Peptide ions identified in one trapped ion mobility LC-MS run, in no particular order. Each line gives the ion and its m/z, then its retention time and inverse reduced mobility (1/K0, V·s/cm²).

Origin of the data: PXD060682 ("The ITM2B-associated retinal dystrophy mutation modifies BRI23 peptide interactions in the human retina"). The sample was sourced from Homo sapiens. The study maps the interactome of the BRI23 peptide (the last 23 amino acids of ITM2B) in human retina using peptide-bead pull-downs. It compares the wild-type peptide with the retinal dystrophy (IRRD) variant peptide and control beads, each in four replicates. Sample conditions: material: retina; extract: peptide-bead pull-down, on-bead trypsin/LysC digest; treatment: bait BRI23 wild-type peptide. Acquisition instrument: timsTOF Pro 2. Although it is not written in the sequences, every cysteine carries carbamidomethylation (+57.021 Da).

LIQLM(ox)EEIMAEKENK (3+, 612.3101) RT 37.9 min; 1/K0 = 0.886
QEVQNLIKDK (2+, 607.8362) RT 14.2 min; 1/K0 = 0.937
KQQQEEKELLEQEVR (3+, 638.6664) RT 15.9 min; 1/K0 = 0.907
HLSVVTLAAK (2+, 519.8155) RT 18.3 min; 1/K0 = 0.862
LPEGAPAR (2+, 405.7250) RT 8.7 min; 1/K0 = 0.767
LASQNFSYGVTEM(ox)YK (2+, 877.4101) RT 24.1 min; 1/K0 = 1.089
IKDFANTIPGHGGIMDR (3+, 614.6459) RT 22.5 min; 1/K0 = 0.874
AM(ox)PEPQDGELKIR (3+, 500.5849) RT 19.6 min; 1/K0 = 0.841
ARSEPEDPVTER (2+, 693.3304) RT 8.6 min; 1/K0 = 0.947
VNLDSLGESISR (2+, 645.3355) RT 29.0 min; 1/K0 = 0.968
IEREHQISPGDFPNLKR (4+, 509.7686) RT 19.3 min; 1/K0 = 0.814
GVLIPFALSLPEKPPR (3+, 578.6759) RT 41.2 min; 1/K0 = 0.914
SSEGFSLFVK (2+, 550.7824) RT 33.2 min; 1/K0 = 0.873
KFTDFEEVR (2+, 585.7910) RT 18.6 min; 1/K0 = 0.904
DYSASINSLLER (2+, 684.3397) RT 34.4 min; 1/K0 = 0.981
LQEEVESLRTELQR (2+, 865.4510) RT 25.7 min; 1/K0 = 1.156
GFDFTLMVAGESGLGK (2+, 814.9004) RT 41.5 min; 1/K0 = 1.136
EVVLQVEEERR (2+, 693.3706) RT 16.7 min; 1/K0 = 0.998
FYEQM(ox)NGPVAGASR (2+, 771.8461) RT 20.0 min; 1/K0 = 1.010
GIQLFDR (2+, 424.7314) RT 25.4 min; 1/K0 = 0.770
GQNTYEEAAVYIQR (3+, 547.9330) RT 26.3 min; 1/K0 = 0.833
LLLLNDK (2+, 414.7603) RT 24.9 min; 1/K0 = 0.777
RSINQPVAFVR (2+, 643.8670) RT 18.2 min; 1/K0 = 0.944
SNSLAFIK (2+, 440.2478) RT 23.3 min; 1/K0 = 0.789
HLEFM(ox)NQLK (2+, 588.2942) RT 23.4 min; 1/K0 = 0.919
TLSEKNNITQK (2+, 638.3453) RT 6.9 min; 1/K0 = 0.934
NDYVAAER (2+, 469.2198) RT 8.5 min; 1/K0 = 0.794
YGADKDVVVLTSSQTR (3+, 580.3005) RT 18.8 min; 1/K0 = 0.876
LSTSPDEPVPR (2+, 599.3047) RT 13.0 min; 1/K0 = 0.875
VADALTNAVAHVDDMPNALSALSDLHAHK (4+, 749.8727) RT 40.0 min; 1/K0 = 0.967
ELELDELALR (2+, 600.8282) RT 35.4 min; 1/K0 = 0.904
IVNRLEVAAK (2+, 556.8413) RT 12.4 min; 1/K0 = 0.937
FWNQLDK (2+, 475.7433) RT 20.7 min; 1/K0 = 0.825
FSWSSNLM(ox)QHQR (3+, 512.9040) RT 21.3 min; 1/K0 = 0.788